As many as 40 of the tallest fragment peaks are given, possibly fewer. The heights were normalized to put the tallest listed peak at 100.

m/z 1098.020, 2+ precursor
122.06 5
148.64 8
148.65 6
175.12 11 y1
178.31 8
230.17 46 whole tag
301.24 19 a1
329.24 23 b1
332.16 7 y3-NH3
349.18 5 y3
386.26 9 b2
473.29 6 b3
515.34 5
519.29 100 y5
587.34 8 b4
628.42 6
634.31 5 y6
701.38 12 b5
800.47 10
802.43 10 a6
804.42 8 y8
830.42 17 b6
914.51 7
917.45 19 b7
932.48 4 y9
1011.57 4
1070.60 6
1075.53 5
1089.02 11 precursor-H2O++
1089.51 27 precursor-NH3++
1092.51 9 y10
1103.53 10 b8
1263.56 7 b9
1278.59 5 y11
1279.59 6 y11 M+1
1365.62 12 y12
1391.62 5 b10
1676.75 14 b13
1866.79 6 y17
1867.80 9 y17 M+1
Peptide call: [TMT6plex]-VGSNNESWC[Carbamidomethyl]QGLDGLSSR
Conf.: near certain
Mods: a TMT 6/10/11-plex tag on the N-terminus and carbamidomethylation on C9
Cleavages seen: 14 of 17
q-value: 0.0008
Neutral mass: 2194.025 Da
Order not shown by the fragments: G11-L12, G14-L15

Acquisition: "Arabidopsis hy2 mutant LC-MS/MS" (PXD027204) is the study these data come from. Material from Arabidopsis thaliana was analysed. Protease used: trypsin. Fragmentation: HCD; instrument: Orbitrap Fusion Lumos.